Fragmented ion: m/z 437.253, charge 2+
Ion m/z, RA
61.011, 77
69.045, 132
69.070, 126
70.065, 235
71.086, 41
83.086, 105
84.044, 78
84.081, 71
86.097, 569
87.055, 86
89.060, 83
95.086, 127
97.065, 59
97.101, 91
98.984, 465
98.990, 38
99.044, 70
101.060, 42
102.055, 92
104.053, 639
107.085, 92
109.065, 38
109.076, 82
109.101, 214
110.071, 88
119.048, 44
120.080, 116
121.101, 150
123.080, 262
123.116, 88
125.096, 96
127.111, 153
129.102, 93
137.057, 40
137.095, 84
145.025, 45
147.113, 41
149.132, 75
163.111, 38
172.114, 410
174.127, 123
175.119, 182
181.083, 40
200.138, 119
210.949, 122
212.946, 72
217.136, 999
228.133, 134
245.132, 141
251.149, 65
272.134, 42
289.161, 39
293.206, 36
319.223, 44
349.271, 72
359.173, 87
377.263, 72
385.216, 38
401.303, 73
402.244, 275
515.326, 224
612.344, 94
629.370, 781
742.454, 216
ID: MLNILNR
How sure: tentative
Competing matches: MLNIINR, tentative
Leucine and isoleucine cannot be told apart here.
Peak identities (first sequence): Imm-L/I = 86.10, Imm-N = 87.06, Imm-M = 104.05, y1 = 175.12, int. LN-CO = 200.14, a2 = 217.14, int. LN = 228.13, b2 = 245.13, y2-NH3 = 272.13, y2 = 289.16, b3 = 359.17, y3-NH3 = 385.22, y3 = 402.24, y4 = 515.33, y5-NH3 = 612.34, y5 = 629.37, y6 = 742.45

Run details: The study covers Aedes aegypti and Dengue virus. The study looks for Aedes aegypti salivary gland proteins that bind dengue virus particles. Sucrose-purified DENV2 virions were incubated with or without salivary gland extract, re-purified on a sucrose gradient and analysed by LC-MS/MS in three biological replicates. Candidate binders were then tested by RNAi in cells and mosquitoes. Digest: trypsin.